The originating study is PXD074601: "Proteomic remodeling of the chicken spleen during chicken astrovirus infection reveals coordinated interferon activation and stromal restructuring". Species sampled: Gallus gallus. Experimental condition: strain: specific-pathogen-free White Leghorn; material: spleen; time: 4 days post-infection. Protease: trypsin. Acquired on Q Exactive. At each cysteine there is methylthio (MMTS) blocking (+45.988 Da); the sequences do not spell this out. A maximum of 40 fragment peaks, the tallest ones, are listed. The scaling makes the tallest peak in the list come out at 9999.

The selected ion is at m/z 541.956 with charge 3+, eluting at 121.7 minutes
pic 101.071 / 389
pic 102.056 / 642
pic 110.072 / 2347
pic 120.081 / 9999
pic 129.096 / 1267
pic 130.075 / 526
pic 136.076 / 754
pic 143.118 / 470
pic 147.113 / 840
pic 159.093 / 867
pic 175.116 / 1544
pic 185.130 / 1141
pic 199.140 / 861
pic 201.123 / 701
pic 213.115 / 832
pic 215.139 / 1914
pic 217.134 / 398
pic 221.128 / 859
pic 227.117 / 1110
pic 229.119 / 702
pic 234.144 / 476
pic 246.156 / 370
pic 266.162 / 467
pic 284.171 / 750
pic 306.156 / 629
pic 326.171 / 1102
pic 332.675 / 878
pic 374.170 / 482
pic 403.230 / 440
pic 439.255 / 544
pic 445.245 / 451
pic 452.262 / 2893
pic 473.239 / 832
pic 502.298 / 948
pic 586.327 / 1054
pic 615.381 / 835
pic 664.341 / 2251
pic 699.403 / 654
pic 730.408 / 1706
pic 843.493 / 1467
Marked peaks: y1 +K at 147.113 | y2 +H at 284.171 | y4 +PA at 452.262 | y6 +PD at 664.341 | y6²⁺ at 332.675 | b3 +FPE at 374.170 | b4 +V at 473.239 | b5 +I at 586.327 | b6 +I at 699.403 | y2-H2O at 266.162 | b2-H2O at 227.117 | a2 at 217.134 | a4 at 445.245 | int. EV-CO at 201.123 | int. EV at 229.119 | int. PAH at 306.156 | int. PEV at 326.171 | int. PEVI at 439.255 | E immonium at 102.056 | H immonium at 110.072 | F immonium at 120.081
Candidates, best first:
1. FPEVIINFPDPAHK, 99%
PTMs: none
Formula: C78H114N18O20
Monoisotopic mass: 1622.8457 Da
Share of listed intensity explained: 63%
Backbone bonds with an ion: 8 of 13
Protein match: Vigilin (HDLBP, P81021)
Protein positions: 536-549
Organism: Gallus gallus
Order not shown by the fragments: F1-E3, N7-F8, P9-D10, P11-A12